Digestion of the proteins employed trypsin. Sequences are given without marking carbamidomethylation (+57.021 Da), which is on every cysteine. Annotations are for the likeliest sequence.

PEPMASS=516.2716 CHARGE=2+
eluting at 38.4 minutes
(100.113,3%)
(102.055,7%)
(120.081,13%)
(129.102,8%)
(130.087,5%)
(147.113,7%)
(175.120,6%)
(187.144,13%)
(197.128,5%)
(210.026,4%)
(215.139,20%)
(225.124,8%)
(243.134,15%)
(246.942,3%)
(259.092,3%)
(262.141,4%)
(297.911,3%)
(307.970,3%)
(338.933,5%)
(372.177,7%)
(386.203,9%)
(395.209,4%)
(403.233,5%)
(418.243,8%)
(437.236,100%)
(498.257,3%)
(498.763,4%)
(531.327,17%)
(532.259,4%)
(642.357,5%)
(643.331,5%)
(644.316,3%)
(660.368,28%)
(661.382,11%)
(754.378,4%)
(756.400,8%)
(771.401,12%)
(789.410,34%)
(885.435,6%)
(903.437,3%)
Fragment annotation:
| m/z | ion |
|---|---|
| 147.113 | y1 +K |
| 262.141 | y2 +D |
| 418.243 | y3 +R |
| 531.327 | y4 +I |
| 660.368 | y5 +E |
| 789.410 | y6 +E |
| 395.209 | y6^2 |
| 243.134 | b2 +EI |
| 372.177 | b3 +E |
| 885.435 | b7 |
| 129.102 | y1-H2O |
| 130.087 | y1-NH3 |
| 642.357 | y5-H2O |
| 771.401 | y6-H2O |
| 386.203 | y6-H2O^2 |
| 225.124 | b2-H2O |
| 102.055 | a1 |
| 215.139 | a2 |
| 259.092 | int. EE |
What it could be:
- EIEEIRDK (near certain, 99%)
Monoisotopic mass: 1030.5295 Da
Bonds covered: 6 of 7
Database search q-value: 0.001
Measured neutral mass: 1030.529 Da
Order not shown by the fragments: E1-I2